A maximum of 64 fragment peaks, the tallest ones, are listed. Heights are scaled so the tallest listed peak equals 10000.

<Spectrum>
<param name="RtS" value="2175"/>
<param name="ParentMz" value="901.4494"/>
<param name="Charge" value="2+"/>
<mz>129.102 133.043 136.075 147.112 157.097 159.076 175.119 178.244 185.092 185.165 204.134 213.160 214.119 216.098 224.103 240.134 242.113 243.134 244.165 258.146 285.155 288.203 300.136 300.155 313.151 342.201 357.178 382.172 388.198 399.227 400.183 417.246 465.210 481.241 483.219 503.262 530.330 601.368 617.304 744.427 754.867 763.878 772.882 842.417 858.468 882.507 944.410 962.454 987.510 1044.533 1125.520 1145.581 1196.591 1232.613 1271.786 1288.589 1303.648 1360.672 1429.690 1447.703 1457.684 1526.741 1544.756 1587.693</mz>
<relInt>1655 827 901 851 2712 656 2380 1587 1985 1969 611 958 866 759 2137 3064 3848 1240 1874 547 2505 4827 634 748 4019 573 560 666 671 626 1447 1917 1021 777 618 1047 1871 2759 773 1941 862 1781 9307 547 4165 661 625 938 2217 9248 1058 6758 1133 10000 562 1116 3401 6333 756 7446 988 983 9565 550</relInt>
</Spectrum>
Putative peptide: ASVPSGASTGENE[+14.0157]ALELR 0.90
Mods: methylation on E13
Formula: C74H124N22O30
Calculated mass: 1800.8854 Da
Intensity explained: 78%
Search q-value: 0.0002
Protein match: Enolase (eno, A0A2A6EF08)
Organism: Prevotella intermedia
Ions assigned:
* 175.119 = y1
* 288.203 = y2
* 417.246 = y3
* 530.330 = y4
* 601.368 = y5
* 744.427 = y6
* 858.468 = y7
* 987.510 = y8
* 1044.533 = y9
* 1145.581 = y10
* 1232.613 = y11
* 1303.648 = y12
* 1360.672 = y13
* 1447.703 = y14
* 1544.756 = y15
* 772.882 = y15 2+
* 159.076 = b2
* 258.146 = b3
* 1429.690 = y14-H2O
* 1526.741 = y15-H2O
* 763.878 = y15-H2O 2+
* 240.134 = b3-H2O
* 481.241 = b6-H2O
* 157.097 = int(PS-CO)
* 185.092 = int(PS)
* 216.098 = int(SGA)
* 224.103 = int(PSG-H2O)
* 242.113 = int(PSG)
* 243.134 = int(LE)
* 313.151 = int(PSGA)
* 400.183 = int(PSGAS)

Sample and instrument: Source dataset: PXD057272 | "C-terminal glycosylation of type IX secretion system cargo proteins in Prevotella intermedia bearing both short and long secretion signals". Taxon: Prevotella intermedia ATCC 25611 = DSM 20706. Conditions of this sample: strain: ATCC 25611; medium: brain-heart infusion and tryptic soy broth with hemin, vitamin K and cysteine; time: 24 h growth. Protease: trypsin. Instrument = Orbitrap Fusion Lumos.